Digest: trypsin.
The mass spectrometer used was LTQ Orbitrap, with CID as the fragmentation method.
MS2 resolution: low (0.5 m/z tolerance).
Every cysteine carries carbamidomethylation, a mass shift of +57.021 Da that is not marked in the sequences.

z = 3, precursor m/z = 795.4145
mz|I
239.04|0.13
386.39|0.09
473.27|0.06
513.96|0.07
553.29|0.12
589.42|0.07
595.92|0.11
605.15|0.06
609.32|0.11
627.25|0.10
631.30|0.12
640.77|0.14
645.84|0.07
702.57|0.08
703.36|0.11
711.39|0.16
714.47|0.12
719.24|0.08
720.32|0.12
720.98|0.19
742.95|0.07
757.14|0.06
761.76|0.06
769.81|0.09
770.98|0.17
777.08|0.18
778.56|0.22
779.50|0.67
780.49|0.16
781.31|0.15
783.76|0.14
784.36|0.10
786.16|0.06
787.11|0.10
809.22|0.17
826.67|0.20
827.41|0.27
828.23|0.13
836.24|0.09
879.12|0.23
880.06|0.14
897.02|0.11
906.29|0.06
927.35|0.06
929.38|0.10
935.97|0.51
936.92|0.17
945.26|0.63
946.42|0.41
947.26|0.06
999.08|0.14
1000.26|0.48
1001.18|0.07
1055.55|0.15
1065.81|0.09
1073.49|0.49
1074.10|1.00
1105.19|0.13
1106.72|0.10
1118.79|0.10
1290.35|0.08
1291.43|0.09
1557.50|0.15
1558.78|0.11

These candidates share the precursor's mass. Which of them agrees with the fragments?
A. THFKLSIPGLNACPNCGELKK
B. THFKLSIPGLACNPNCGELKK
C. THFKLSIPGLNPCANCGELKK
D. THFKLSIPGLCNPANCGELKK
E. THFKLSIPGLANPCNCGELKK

A fits best. In terms of matched b and y ions, the counts are 26 for A, 22 for B, 20 for C, 19 for D and 22 for E.

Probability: 0.99
Fragment annotation:
m/z 945.26: y8+
m/z 473.27: y8++
m/z 1105.19: y9+
m/z 553.29: y9++
m/z 1290.35: y11+
m/z 645.84: y11++
m/z 702.57: y12++
m/z 1557.50: y14+
m/z 779.50: y14++
m/z 836.24: y15++
m/z 879.12: y16++
m/z 935.97: y17++
m/z 1000.26: y18++
m/z 1073.49: y19++
m/z 761.76: y20+++
m/z 239.04: b2+
m/z 627.25: b5+
m/z 714.47: b6+
m/z 605.15: b11++
m/z 640.77: b12++
m/z 720.32: b13++
m/z 999.08: b18++
m/z 1055.55: b19++
m/z 609.32: b5-H2O+
m/z 809.22: b7-H2O+
m/z 595.92: b11-H2O++
m/z 631.30: b12-H2O++
m/z 711.39: b13-H2O++
m/z 897.02: b16-H2O++
m/z 946.42: y8+ M+1